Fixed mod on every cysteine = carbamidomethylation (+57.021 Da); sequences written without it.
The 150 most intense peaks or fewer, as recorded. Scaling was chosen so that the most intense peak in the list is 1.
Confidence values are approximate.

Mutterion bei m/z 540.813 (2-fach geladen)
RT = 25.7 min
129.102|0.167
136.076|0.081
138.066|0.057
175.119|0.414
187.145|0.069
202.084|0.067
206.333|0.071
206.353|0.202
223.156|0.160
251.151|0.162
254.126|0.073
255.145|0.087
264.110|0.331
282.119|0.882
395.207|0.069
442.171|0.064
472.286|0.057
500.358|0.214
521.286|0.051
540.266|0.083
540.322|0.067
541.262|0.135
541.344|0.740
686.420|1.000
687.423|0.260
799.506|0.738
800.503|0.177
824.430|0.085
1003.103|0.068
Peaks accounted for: {"175.119": "y1 +R", "500.358": "y4 +VLI", "686.420": "y6 +GE", "799.506": "y7 +L", "282.119": "b3 +SGH", "395.207": "b4 +L", "264.110": "b3-H2O", "254.126": "a3", "223.156": "internal HL-CO", "251.151": "internal HL", "687.423": "y6 iso1", "800.503": "y7 iso1"}
Hits:
* SGHLGEVLIR | probable
PTMs: none
Intensity explained: 68%
Bonds covered: 4 of 9
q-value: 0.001
Organism: Homo sapiens
Observed mass: 1079.611 Da
Order not shown by the fragments: S1-H3, G5-E6, V7-I9

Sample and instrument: Sample species: Homo sapiens. Sample details: strain: Hep3B; material: nuclear extract; genotype: stable Flag-OTUD5 overexpression; treatment: bait: Flag-OTUD5; medium: DMEM with 10% FBS; extract: anti-Flag M2 immunoprecipitation. Digestion enzyme: trypsin. Acquisition details: instrument Q Exactive HF, fragmentation HCD.